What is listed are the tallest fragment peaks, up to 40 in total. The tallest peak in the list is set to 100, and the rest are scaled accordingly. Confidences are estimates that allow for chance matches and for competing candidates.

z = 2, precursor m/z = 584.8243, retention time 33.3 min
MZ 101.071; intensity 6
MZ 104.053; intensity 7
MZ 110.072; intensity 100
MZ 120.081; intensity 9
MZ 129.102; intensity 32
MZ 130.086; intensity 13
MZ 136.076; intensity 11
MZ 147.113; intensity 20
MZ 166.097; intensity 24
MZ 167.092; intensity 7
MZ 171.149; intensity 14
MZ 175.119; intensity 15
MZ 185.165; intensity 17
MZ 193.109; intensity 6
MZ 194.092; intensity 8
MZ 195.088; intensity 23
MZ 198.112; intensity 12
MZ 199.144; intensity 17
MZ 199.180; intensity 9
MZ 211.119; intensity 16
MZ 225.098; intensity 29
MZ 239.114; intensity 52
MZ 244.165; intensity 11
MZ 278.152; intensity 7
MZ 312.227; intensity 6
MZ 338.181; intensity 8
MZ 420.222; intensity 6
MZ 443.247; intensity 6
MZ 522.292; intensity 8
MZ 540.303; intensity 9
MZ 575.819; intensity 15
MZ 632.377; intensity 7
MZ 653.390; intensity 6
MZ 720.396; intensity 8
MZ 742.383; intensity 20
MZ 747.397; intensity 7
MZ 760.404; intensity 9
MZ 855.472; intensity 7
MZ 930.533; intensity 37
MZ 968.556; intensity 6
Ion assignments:
104.053 → imm(M)
110.072 → imm(H)
129.102 → y1-H2O+
130.086 → y1-NH3+
147.113 → y1+
211.119 → a2+
239.114 → b2+
278.152 → y2+
443.247 → internal LSK[Glutaryl]
540.303 → internal PLSK[Glutaryl]
575.819 → precursor-H2O++
653.390 → internal PLSK[Glutaryl]L
720.396 → y5+
760.404 → b6-H2O+
930.533 → y7+
Peptide: HTPLSK[Glutaryl]LMK (strong)
Modified residues: glutarylation on K6
Elemental formula: C52H89N13O15S
Order not shown by the fragments: H1-T2, P3-L4, S5-L7

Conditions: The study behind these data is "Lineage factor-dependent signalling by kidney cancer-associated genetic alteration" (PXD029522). The sample material stems from Homo sapiens. Sample conditions: material: cells; health: clear cell renal cell carcinoma; treatment: anti-PAX8 pull-down. Peptides were generated by digestion with trypsin. Which instrument and fragmentation? Q Exactive and HCD.